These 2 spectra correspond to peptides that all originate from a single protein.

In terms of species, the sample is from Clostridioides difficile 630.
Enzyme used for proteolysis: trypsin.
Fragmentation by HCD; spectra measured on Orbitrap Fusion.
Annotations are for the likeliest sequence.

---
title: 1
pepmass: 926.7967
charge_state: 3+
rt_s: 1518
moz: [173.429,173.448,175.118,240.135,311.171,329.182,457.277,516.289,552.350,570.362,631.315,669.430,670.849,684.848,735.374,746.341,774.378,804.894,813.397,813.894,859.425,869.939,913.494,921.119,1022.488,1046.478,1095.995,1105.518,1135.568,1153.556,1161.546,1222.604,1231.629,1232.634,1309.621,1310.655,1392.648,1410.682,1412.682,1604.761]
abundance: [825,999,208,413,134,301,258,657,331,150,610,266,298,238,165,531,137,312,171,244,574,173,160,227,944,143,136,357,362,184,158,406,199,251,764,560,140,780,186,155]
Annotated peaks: [(1022.488, "y8"), (1410.682, "y12"), (1309.621, "y11"), (516.289, "y4"), (631.315, "y5"), (859.425, "y7"), (746.341, "y6"), (1222.604, "y10"), (1135.568, "y9"), (552.350, "b5-H2O"), (329.182, "b3"), (669.430, "b6"), (457.277, "b4"), (1232.634, "b12 M+1"), (813.894, "b16-NH3++"), (684.848, "b13++"), (921.119, "p-NH3+++"), (175.118, "y1"), (1231.629, "b12"), (869.939, "b17-H2O++"), (813.397, "b16-H2O++"), (735.374, "b14++"), (913.494, "b8"), (1161.546, "y21++"), (1604.761, "y14"), (570.362, "b5"), (1046.478, "y19-H2O++"), (774.378, "y13++"), (1095.995, "y20-H2O++"), (311.171, "b3-H2O")]
Candidates:
  KAEKLVEDGGFGHTSSLYIDDVNQR	99%

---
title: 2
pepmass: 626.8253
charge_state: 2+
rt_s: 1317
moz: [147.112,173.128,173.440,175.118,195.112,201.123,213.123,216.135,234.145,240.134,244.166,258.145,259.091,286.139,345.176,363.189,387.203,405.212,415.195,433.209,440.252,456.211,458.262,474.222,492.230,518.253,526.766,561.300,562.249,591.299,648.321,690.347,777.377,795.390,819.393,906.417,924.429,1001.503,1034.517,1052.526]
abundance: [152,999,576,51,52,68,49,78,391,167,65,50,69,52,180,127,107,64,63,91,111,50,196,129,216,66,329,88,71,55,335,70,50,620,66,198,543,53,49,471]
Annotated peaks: [(173.128, "a2"), (795.390, "y7"), (924.429, "y8"), (1052.526, "y9"), (234.145, "y2"), (648.321, "y6"), (526.766, "y9++"), (492.230, "y4"), (906.417, "y8-H2O"), (458.262, "b4"), (345.176, "y3-H2O"), (240.134, "internal KE-H2O"), (147.112, "y1"), (474.222, "y4-H2O"), (363.189, "y3"), (440.252, "b4-H2O"), (387.203, "internal KEF-H2O"), (433.209, "internal EFGV"), (216.135, "y2-H2O"), (259.091, "internal EE"), (201.123, "b2"), (518.253, "y9-NH3++"), (405.212, "internal KEF"), (591.299, "y5"), (1001.503, "b9-H2O"), (286.139, "internal GVE"), (258.145, "internal KE"), (777.377, "y7-H2O"), (1034.517, "y9-H2O")]
Candidates:
  SIKEFGVEESK	99%

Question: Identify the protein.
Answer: Aldehyde-alcohol dehydrogenase (adhE1, Q184F6).

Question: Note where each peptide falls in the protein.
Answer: KAEKLVEDGGFGHTSSLYIDDVNQR (358-382), SIKEFGVEESK (816-826).

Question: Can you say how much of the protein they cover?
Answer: A total of 36 of 867 residues (4%).